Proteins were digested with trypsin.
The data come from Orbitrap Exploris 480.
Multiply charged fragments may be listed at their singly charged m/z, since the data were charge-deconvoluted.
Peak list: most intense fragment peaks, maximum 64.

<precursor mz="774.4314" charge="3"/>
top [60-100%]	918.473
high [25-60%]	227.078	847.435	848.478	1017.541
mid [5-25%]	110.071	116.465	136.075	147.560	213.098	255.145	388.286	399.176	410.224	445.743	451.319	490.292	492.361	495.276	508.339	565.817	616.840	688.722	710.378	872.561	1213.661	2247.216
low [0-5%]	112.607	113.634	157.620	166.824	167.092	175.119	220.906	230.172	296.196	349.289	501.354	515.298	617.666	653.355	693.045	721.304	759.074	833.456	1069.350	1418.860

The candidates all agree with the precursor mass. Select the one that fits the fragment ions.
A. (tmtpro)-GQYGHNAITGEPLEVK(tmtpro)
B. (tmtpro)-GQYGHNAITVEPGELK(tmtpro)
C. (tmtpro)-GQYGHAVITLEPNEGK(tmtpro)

Answer: C
How many b and y ions does each candidate match? 5 for A, 5 for B and 10 for C.

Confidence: 99%
What each peak is: [(110.071, "immonium H"), (136.075, "immonium Y"), (451.319, "y1"), (490.292, "b2"), (508.339, "y2"), (565.817, "b8^2"), (653.355, "b3"), (710.378, "b4"), (847.435, "b5"), (848.478, "y5"), (918.473, "b6"), (1017.541, "b7"), (1213.661, "b9-H2O")]